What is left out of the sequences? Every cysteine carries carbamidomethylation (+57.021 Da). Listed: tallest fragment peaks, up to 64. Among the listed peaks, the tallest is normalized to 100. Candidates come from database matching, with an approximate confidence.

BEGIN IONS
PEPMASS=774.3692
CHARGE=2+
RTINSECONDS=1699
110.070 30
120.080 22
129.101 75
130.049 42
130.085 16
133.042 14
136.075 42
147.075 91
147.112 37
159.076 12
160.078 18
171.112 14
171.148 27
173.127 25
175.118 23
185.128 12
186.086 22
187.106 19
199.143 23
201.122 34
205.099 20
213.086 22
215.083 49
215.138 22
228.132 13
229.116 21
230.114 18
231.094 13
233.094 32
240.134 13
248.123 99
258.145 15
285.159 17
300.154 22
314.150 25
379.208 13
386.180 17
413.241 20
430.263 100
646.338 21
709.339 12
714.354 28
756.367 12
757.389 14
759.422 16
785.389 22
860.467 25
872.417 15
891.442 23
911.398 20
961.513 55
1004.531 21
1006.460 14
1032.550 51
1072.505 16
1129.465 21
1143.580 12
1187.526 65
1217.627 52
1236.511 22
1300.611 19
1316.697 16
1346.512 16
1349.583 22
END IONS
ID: TFHTGGIASAEDITQ (99%)
Elemental formula: C66H102N18O25
Theoretical neutral mass: 1546.7264 Da
Explained intensity: 29%
Bonds covered: 8 of 14
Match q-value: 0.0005
Fragment assignments: 110.070 [immonium H], 120.080 [immonium F], 130.049 [y1-NH3+], 147.075 [y1+], 228.132 [GGI internal], 230.114 [y2-H2O+], 231.094 [y2-NH3+], 248.123 [y2+], 386.180 [b3+], 714.354 [b7+], 785.389 [b8+], 872.417 [b9+], 1072.505 [b11+], 1187.526 [b12+], 1300.611 [b13+]

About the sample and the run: Recorded for this sample: organism: human gut metagenome; material: feces (ex vivo cultured gut microbiota). Digested with trypsin. How were the spectra acquired? On Orbitrap Exploris 480, using HCD.